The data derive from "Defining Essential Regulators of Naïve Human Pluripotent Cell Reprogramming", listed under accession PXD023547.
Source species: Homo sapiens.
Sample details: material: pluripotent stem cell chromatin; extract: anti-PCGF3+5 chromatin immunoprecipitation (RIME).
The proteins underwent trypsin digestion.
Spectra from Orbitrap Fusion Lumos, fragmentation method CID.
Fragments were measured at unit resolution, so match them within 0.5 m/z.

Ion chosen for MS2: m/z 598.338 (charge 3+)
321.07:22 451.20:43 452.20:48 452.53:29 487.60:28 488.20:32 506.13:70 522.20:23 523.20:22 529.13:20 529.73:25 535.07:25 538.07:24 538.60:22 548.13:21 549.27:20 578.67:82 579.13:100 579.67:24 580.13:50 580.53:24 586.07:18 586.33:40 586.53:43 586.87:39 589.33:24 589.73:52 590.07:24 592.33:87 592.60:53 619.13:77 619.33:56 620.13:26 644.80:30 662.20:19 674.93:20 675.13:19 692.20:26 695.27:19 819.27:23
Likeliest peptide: (+304.21)-LQDK(+114.03)ATVLTTER, 90%
PTMs: a TMTpro tag on the N-terminus and glutarylation on K4; Monoisotopic mass: 1791.9903 Da; Intensity explained: 28%; Cleavages seen: 6 of 11; Protein match: Pre-mRNA-processing factor 19 (PRPF19, Q9UMS4); Species: Homo sapiens; Precursor neutral mass: 1791.992 Da
Labelled peaks:
mz,ion
452.20,b4^2
487.60,b5^2
506.13,y4
538.07,b6^2
592.33,parent-H2O^3
619.13,y5
644.80,b8^2
695.27,b9^2
819.27,y7